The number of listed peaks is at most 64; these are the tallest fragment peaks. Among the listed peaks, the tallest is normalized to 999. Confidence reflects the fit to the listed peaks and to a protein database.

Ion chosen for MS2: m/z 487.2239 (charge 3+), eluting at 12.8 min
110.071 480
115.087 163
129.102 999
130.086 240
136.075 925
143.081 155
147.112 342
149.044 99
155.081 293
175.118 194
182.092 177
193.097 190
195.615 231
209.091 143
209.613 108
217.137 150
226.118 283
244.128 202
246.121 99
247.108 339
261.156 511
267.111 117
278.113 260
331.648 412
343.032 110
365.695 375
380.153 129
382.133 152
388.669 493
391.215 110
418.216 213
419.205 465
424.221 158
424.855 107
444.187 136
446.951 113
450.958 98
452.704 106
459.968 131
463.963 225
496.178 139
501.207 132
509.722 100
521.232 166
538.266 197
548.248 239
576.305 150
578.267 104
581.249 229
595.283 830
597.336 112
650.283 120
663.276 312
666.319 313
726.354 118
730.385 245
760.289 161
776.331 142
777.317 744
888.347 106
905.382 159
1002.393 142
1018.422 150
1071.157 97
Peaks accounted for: {"y1": 147.112, "y2": 261.156, "y3": 424.221, "y4": 538.266, "y5": 595.283, "y6": 666.319, "y10²⁺": 581.249, "y1-H2O": 129.102, "y1-NH3": 130.086, "y2-NH3": 244.128, "y4-NH3": 521.232, "b2-H2O": 182.092, "b4-H2O": 418.216, "b4-NH3": 419.205, "b4-H2O²⁺": 209.613, "b5-NH3": 548.248, "b6-NH3": 663.276, "b6-H2O²⁺": 331.648, "b7-H2O": 776.331, "b7-NH3": 777.317, "b7-H2O²⁺": 388.669, "b9-NH3": 905.382, "b10-H2O²⁺": 509.722, "int HE": 267.111, "int NY": 278.113, "int HED": 382.133, "int HEDN": 496.178, "immonium H": 110.071, "immonium Y": 136.075}
Matches:
#1 QAVHEDNAGNYNK (99%)
Modified residues: none
Molecular formula: C60H90N20O23
Error: +0.8 ppm
Intensity explained: 64%
Backbone bonds with an ion: 7 of 12
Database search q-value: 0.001
Protein match: Protein SUPPRESSOR OF K(+) TRANSPORT GROWTH DEFECT 1 (SKD1, Q9ZNT0)
Residues: 15-27
Taxon: Arabidopsis thaliana
Precursor neutral mass: 1458.650 Da
Order not shown by the fragments: Q1-V3, H4-N7

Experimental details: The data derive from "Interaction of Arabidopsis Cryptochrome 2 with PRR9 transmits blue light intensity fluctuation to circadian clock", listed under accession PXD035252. The sample comes from Arabidopsis thaliana. The digest was prepared with trypsin. Instrument used: Orbitrap Fusion Lumos. Fragmentation used: HCD.